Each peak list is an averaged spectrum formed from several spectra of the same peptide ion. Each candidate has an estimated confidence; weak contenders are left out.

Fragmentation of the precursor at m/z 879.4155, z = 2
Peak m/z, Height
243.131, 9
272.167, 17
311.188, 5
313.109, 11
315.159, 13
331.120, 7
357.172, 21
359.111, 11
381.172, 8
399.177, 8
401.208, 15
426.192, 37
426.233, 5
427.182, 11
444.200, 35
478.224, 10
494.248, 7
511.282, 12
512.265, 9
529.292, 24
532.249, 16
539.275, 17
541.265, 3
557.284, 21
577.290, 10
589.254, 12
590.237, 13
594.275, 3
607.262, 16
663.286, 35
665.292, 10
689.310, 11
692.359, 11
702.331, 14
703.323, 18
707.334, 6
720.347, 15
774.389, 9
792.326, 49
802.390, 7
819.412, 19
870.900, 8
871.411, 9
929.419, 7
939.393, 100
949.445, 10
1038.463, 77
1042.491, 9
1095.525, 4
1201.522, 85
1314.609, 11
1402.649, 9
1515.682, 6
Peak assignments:
ion	m/z
y2 +PR	272.167
y3 +E	401.208
y4 +M	532.249
y5 +M	663.286
y6 +E	792.326
y7 +F	939.393
y8 +V	1038.463
y9 +Y	1201.522
y10 +L	1314.609
y12 +NS	1515.682
b2 +IE	243.131
b3 +N	357.172
b4 +S	444.200
b5 +L	557.284
b6 +Y	720.347
b7 +V	819.412
b9 +FE	1095.525
b4-H2O	426.192
b4-NH3	427.182
b5-H2O	539.275
b6-H2O	702.331
b6-NH3	703.323
b7-NH3	802.390
b8-NH3	949.445
a5	529.292
a6	692.359
precursor-NH3^2+	870.900
internal ENS-H2O	313.109
internal NSL	315.159
internal ENS	331.120
internal NSLY	478.224
precursor-NH3^2+ isotope	871.411
Possible identities:
* IENSLYVFEMMEPR: 0.99
Formula: C78H120N18O24S2
Theoretical neutral mass: 1756.8164 Da
Cleavages seen: 11 of 13

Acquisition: Organism of origin: Zea mays. Fragmentation technique: CID.